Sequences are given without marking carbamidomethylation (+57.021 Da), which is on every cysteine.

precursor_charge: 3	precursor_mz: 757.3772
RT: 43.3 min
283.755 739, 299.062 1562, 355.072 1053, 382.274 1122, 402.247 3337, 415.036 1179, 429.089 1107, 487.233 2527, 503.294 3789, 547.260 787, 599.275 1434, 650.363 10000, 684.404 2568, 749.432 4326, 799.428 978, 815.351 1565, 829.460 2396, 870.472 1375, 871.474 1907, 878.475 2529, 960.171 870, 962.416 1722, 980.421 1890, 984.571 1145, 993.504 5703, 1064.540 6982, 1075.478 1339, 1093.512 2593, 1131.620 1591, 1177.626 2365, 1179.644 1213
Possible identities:
  EATSEVDTFLIADEVFTGLGR, 0.90
Modified residues: none
Formula: C100H156N24O36
Precursor error: -0.7 ppm
Bonds covered: 9 of 20
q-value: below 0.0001
Protein: Adenosylmethionine-8-amino-7-oxononanoate aminotransferase (bioA, Q1DFH5)
Residues: 244-264
Taxon: Myxococcus xanthus
Precursor neutral mass: 2269.110 Da
Stretches of unproven order: E1-F9, G18-R21
Peak labels: 650.363 y6 | 1064.540 y10 | 993.504 y9 | 749.432 y7 | 503.294 y5 | 402.247 y4 | 1093.512 b10 | 878.475 y8 | 1177.626 y11 | 980.421 b9 | 962.416 b9-H2O | 815.351 b8-H2O | 599.275 b6-H2O

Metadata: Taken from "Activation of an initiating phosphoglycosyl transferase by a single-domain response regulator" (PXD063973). The sample comes from Myxococcus xanthus DK 1622. Sample conditions: strain: DK1622 background; material: cells. Proteolysis was carried out with trypsin. Precursors were fragmented using HCD; instrument: Orbitrap Exploris 480.